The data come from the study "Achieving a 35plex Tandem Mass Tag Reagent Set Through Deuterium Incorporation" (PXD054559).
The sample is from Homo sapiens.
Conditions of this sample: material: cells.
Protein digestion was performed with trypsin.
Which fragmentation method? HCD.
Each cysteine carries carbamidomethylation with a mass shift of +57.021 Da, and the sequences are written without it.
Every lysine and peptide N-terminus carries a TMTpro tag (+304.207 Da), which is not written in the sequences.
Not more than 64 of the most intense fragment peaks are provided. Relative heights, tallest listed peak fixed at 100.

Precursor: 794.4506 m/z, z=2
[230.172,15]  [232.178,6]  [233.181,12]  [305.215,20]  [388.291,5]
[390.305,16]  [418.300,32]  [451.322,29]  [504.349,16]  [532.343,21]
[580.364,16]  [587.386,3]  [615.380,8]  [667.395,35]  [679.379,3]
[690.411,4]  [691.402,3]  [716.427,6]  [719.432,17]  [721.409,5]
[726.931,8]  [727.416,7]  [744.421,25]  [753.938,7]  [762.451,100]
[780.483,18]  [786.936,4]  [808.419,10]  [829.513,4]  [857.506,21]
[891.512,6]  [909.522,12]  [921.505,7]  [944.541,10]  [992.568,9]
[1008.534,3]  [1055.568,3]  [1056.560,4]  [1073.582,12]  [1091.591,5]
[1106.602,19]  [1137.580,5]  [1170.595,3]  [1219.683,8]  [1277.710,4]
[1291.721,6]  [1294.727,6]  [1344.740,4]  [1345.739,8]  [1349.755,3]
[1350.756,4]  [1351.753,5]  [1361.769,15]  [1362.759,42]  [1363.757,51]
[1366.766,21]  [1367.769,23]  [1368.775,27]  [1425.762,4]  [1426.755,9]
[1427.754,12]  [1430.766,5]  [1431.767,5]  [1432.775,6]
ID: LNM(+15.99)ELSEK, very strong, 99%
Molecular formula: C56[13C]14H120N12[15N]4O22S
Error: +2.0 ppm
Matched intensity: 53%
Bond coverage: 7 of 7
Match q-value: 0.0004
Protein's organism: Homo sapiens
Neutral mass: 1586.887 Da
Stretches of unproven order: none
Marked peaks: 305.22: cleaved tag; 390.31: a(1)+; 418.30: b(1)+; 451.32: y(1)+; 504.35: a(2)+; 532.34: b(2)+; 580.36: y(2)+; 615.38: b(3)-CH4SO+; 667.40: y(3)+; 679.38: b(3)+; 744.42: b(4)-CH4SO+; 762.45: prec-CH4SO++; 780.48: y(4)+; 808.42: b(4)+; 857.51: b(5)-CH4SO+; 891.51: y(5)-H2O+; 909.52: y(5)+; 921.51: b(5)+; 944.54: b(6)-CH4SO+; 1008.53: b(6)+; 1056.56: y(6)+; 1073.58: b(7)-CH4SO+; 1106.60: y(7)-CH4SO+; 1137.58: b(7)+; 1170.60: y(7)+